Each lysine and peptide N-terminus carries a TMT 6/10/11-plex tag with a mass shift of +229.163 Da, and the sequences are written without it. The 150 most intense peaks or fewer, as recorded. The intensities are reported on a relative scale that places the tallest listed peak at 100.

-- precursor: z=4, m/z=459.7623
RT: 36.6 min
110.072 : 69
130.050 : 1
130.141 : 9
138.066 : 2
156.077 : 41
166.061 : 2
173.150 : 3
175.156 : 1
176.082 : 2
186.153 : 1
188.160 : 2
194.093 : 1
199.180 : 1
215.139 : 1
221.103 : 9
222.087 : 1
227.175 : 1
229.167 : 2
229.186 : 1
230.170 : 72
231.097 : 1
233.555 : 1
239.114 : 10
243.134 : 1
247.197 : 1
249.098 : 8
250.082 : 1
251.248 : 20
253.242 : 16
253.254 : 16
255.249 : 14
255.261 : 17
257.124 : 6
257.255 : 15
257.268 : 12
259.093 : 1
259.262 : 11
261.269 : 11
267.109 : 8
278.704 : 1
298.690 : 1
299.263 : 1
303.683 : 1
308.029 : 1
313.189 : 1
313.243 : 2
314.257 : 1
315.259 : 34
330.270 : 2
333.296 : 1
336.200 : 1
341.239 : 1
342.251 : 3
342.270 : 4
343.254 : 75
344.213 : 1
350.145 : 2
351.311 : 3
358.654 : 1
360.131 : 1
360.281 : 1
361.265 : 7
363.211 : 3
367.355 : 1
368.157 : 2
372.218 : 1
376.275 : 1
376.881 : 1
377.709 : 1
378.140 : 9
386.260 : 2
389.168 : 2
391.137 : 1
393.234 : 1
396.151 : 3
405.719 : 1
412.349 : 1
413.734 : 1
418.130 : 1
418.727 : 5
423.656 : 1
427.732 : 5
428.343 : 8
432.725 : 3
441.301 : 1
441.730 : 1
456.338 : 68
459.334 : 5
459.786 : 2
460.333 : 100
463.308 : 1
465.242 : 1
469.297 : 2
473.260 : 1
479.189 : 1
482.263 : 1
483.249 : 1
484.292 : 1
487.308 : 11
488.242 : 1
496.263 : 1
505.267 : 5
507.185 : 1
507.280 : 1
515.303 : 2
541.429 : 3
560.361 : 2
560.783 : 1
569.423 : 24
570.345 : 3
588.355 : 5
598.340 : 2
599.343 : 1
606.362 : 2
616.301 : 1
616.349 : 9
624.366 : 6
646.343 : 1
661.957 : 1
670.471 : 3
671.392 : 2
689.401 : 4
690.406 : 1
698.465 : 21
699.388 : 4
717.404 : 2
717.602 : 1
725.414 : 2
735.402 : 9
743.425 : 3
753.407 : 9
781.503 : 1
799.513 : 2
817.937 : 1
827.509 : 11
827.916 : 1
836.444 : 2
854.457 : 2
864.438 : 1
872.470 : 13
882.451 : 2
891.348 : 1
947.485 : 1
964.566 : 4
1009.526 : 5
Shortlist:
- ILLEEHEKETH (high, 99%)
Modifications: only the fixed ones
Molecular formula: C76[13C]8H136N18[15N]2O25
Theoretical neutral mass: 1835.0195 Da
Matched intensity: 61%
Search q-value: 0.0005
Specificity: one end was not made by the enzyme
Stretches of unproven order: none
Assignments: b1+ 343.254, intact tag 230.170, Imm-H 110.072, b2+ 456.338, y1+ 156.077, a1+ 315.259, b3+ 569.423, b4+ 698.465, y5+ 872.470, EK internal 487.308, b5+ 827.509, y2-H2O+ 239.114, tag reporter 130.141, EEH-H2O internal 378.140, EKE internal 616.349, EHEK internal 753.407, EH internal 267.109, EH-H2O internal 249.098, a2+ 428.343, y2+ 257.124, HEK internal 624.366, y6+ 1009.526, KET internal 588.355, y6++ 505.267, y5-H2O++ 427.732, b6+ 964.566, y4+ 743.425, a4+ 670.471, y4-H2O++ 363.211, EEH internal 396.151, a3+ 541.429, KET-H2O internal 570.345, y3-H2O+ 368.157, y5-H2O+ 854.457, EKE-H2O internal 598.340, a5+ 799.513, EK-H2O internal 469.297, y4-H2O+ 725.414, y1-H2O+ 138.066, y6-H2O++ 496.263, y4++ 372.218, LL-CO internal 199.180, LE internal 243.134, b8+++ 484.292, y7-H2O++ 560.783, EE internal 259.093, LE-CO internal 215.139, ET internal 231.097, LL internal 227.175, EKE-H2O internal M+1 599.343

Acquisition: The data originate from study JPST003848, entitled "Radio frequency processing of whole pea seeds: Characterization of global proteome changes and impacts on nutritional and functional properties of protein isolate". Biological source: Lathyrus oleraceus subsp. oleraceus. Experimental condition: material: seed protein isolate. The proteins had been digested by trypsin. These spectra were measured on Q Exactive.